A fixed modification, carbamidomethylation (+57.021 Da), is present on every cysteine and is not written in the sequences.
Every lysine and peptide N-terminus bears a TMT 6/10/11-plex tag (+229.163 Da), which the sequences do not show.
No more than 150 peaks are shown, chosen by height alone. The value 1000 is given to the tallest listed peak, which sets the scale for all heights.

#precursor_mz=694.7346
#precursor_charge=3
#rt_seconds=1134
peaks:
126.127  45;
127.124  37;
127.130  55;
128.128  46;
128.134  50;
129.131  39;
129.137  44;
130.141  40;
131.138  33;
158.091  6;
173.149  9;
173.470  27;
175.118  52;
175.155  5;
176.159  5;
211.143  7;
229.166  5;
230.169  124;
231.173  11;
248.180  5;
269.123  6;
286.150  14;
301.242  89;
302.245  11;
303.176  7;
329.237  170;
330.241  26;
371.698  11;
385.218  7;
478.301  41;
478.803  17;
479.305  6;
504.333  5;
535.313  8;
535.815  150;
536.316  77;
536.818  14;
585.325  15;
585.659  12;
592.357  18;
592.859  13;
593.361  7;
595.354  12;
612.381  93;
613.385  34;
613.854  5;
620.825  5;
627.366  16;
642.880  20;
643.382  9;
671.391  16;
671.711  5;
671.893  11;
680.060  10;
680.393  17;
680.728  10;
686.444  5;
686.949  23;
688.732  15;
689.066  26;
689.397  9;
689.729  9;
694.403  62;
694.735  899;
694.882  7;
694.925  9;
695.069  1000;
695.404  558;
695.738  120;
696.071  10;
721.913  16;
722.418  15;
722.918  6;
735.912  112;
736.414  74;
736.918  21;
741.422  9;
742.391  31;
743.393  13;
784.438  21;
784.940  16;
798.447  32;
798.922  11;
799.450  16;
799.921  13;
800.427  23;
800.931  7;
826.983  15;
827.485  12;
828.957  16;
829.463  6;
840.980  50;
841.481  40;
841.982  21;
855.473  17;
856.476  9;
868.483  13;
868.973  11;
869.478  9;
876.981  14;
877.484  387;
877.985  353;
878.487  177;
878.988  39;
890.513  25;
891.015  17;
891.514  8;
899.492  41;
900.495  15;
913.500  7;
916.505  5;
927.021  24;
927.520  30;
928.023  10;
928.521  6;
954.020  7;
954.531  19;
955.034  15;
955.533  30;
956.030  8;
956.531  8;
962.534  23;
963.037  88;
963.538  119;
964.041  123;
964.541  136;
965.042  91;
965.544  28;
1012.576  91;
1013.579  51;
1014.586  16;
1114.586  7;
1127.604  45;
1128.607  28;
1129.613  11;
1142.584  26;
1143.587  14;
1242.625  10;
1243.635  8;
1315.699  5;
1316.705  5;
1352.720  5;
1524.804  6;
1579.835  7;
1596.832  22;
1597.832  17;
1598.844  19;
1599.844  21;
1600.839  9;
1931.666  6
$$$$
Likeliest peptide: VPGKDDITGEPLVQR
Est. probability: 99%
Other contenders: -
PTMs: only the fixed ones
Molecular formula: C86[13C]8H158N22[15N]2O28
Calculated mass: 2081.1886 Da
Precursor error: -3.2 ppm
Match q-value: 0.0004
Protein: Adenylate kinase (ADK1, G0RY15)
Position in protein: 190-204
Neutral mass: 2081.182 Da
Order not shown by the fragments: G3-K4
Fragment assignments:
y(1) 175.118
y(2) 303.176
y(5) 612.381
y(6) 741.422
y(7) 798.447
y(8) 899.492
y(9) 1012.576
y(10) 1127.604
y(11) 1242.625
y(13)++ 828.957
y(14)++ 877.484
y(14)+++ 585.325
b(1) 329.237
b(5)++ 478.301
b(6)++ 535.815
b(7)++ 592.357
b(8)++ 642.880
b(9)++ 671.391
b(10)++ 735.912
b(11)++ 784.438
b(12)++ 840.980
b(13)++ 890.513
y(1)-NH3 158.091
y(2)-NH3 286.150
y(3)-NH3 385.218
y(5)-NH3 595.354
y(14)-H2O++ 868.483
y(14)-NH3++ 868.973
a(1) 301.242
prec-H2O+++ 688.732
prec-NH3+++ 689.066
prec+++ 694.735
int(PL) 211.143
int(PGKD) 627.366
int(PGKDD) 742.391
int(PGKDDI) 855.473
whole tag 230.169
reporter 126.127
reporter 127.124
reporter 127.130
reporter 128.128
reporter 128.134
reporter 129.131
reporter 129.137
reporter 130.141
reporter 131.138
whole tag isotope 231.173
a(1) isotope 302.245
b(1) isotope 330.241
b(5)++ isotope 478.803
b(5)++ 2nd isotope 479.305
b(6)++ isotope 536.316
b(6)++ 2nd isotope 536.818
y(14)+++ isotope 585.659
b(7)++ isotope 592.859
b(7)++ 2nd isotope 593.361
y(5) isotope 613.385
b(8)++ isotope 643.382
b(9)++ isotope 671.893
prec-NH3+++ isotope 689.397
prec-NH3+++ 2nd isotope 689.729
prec+++ isotope 695.069
prec+++ 2nd isotope 695.404
prec+++ 3rd isotope 695.738
b(10)++ isotope 736.414
b(10)++ 2nd isotope 736.918
int(PGKDD) isotope 743.393
b(11)++ isotope 784.940
y(7) isotope 799.450
y(13)++ isotope 829.463
b(12)++ isotope 841.481
b(12)++ 2nd isotope 841.982
int(PGKDDI) isotope 856.476
y(14)-NH3++ isotope 869.478
y(14)++ isotope 877.985
y(14)++ 2nd isotope 878.487
y(14)++ 3rd isotope 878.988
b(13)++ isotope 891.015
b(13)++ 2nd isotope 891.514
y(8) isotope 900.495
y(9) isotope 1013.579
y(9) 2nd isotope 1014.586
y(10) isotope 1128.607
y(10) 2nd isotope 1129.613
y(11) isotope 1243.635

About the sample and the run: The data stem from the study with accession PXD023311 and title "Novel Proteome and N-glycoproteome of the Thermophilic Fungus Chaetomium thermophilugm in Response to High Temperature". organism=Thermochaetoides thermophila. Sample conditions: strain: CGMCC 3.17990; material: mycelium; medium: CCM medium; time: 3 days growth; temperature: 30, 50 and 55 °C mixed in one TMT set; fraction: 2. The sample was digested using trypsin. Mass spectrometer Q Exactive Plus, fragmentation HCD.